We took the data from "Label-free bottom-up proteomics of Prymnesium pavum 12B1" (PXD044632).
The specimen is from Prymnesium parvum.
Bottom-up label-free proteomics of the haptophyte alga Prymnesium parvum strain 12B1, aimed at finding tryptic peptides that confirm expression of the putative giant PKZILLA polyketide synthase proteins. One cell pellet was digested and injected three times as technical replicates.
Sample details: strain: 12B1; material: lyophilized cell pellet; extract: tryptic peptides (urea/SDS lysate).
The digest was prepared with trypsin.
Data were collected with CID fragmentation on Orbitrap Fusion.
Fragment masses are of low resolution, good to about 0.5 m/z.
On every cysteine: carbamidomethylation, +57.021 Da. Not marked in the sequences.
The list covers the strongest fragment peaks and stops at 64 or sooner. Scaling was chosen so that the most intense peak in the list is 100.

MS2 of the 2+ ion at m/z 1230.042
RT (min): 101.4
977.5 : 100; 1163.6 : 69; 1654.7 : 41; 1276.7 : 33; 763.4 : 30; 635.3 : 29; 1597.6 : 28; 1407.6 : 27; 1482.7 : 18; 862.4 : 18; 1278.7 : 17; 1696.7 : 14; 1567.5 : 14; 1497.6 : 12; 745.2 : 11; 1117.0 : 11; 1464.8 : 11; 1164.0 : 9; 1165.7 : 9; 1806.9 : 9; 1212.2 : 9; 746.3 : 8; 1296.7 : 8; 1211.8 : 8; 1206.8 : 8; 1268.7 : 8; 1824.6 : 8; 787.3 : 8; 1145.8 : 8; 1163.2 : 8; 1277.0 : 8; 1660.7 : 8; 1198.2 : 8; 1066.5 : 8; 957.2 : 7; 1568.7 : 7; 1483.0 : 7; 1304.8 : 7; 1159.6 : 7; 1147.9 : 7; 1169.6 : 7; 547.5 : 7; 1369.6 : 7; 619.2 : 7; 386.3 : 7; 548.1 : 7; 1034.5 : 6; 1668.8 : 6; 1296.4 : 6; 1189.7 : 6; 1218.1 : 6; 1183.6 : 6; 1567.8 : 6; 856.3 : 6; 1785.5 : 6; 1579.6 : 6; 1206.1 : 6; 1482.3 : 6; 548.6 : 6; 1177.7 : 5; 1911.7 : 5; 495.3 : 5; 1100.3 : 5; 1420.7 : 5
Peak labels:
* 386.3 = y3-H2O
* 635.3 = y6
* 763.4 = y7
* 787.3 = b8-H2O
* 862.4 = y8
* 977.5 = y9
* 1034.5 = b10-H2O
* 1066.5 = y19^2
* 1117.0 = y20^2
* 1163.6 = y10
* 1183.6 = b11
* 1276.7 = y11
* 1278.7 = b12-H2O
* 1296.7 = b12
* 1407.6 = y12
* 1482.7 = b13
* 1567.5 = y13
* 1579.6 = b14-H2O
* 1597.6 = b14
* 1654.7 = y14
* 1668.8 = a15
* 1696.7 = b15
* 1806.9 = b16-H2O
* 1911.7 = b17
Call: ILTSSGDMSCMLWDVQSGSQEK, very high, 99%
Bond coverage: 12 of 21 | Protein match: Guanine nucleotide-binding protein subunit beta (AB1Y20_002127, A0AB34J882) | Protein positions: 153-174